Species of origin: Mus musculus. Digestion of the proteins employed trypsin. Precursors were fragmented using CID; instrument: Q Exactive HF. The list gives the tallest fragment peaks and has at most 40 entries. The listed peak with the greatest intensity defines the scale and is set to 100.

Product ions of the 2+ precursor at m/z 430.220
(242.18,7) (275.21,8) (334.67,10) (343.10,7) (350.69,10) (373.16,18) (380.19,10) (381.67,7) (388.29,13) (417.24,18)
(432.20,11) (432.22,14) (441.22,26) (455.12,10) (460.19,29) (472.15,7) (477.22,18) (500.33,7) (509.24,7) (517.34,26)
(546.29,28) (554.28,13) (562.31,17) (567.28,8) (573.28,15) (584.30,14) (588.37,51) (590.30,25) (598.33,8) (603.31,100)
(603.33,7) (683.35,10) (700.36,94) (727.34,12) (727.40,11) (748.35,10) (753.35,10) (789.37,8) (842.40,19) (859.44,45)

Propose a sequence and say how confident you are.
C[+57.0215]Q[-17.0265]AELKK
Chance of being right: 0.90

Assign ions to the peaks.
275.21: y2, 388.29: y3, 517.34: y4, 588.37: y5, 343.10: b3, 472.15: b4, 455.12: b4-NH3, 859.44: p